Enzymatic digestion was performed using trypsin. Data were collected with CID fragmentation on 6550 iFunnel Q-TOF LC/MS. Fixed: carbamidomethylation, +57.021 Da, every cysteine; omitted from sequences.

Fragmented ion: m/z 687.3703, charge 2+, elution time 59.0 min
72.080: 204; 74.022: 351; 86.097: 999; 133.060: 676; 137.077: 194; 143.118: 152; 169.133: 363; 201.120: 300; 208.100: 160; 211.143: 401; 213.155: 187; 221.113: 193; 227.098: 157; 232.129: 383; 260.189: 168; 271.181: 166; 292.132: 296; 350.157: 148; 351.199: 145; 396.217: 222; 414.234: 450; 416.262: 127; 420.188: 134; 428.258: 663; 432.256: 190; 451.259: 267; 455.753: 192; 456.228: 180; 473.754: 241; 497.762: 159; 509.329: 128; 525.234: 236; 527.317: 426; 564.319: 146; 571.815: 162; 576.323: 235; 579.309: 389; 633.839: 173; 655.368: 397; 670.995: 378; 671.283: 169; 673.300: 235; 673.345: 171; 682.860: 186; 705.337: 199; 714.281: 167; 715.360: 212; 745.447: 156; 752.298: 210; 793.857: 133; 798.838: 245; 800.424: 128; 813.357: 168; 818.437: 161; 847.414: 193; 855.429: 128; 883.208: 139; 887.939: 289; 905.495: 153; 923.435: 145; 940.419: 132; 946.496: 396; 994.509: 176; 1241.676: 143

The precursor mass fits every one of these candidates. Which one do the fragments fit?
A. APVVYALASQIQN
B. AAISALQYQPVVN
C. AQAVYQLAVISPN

Pick B, AAISALQYQPVVN. b and y ion matches: 2 for A, 7 for B and 2 for C.

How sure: 0.90
Explained peaks: imm. V 72.08, imm. L/I 86.10, y1 133.06, y2 232.13, b5 414.23, QYQ internal 420.19, b6 527.32, b8-H2O 800.42, b8 818.44, b9 946.50, b12 1241.68